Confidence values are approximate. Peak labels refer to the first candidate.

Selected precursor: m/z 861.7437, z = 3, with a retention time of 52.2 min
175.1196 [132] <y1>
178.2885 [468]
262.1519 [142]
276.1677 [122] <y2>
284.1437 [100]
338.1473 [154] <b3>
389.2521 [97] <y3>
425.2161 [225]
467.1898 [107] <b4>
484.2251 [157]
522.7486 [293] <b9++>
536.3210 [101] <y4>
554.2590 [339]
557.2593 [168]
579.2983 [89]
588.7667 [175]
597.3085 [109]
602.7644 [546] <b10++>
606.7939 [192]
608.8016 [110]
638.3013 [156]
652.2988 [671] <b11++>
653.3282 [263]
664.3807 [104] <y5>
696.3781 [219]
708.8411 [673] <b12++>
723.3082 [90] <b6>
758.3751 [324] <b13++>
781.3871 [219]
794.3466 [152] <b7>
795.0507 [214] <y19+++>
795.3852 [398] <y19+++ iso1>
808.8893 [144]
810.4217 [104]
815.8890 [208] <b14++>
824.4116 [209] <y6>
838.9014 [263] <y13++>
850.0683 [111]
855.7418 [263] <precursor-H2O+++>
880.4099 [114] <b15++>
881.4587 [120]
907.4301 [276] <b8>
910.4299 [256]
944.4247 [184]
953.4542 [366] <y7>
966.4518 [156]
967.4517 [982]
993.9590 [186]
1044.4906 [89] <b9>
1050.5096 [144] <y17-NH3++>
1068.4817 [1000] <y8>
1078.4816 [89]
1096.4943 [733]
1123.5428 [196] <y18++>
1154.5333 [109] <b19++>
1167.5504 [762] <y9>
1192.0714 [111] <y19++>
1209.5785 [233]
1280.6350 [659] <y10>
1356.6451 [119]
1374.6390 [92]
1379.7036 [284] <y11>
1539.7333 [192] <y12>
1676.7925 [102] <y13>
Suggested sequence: AEHEQQAIHC(+57.02)VLVDEC(+57.02)QFLTR
Probability correct: 99%
Monoisotopic mass: 2582.2006 Da
Precursor mass error: +3.4 ppm
Bond coverage: 18 of 20
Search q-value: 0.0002
Protein's organism: Escherichia coli

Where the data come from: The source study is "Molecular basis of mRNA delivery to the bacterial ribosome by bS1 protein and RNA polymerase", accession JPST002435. The sample is from Escherichia coli. The sample: fraction: peptide SEC fraction 8. Digest: trypsin. Precursors were fragmented using HCD; instrument: Orbitrap Fusion Lumos.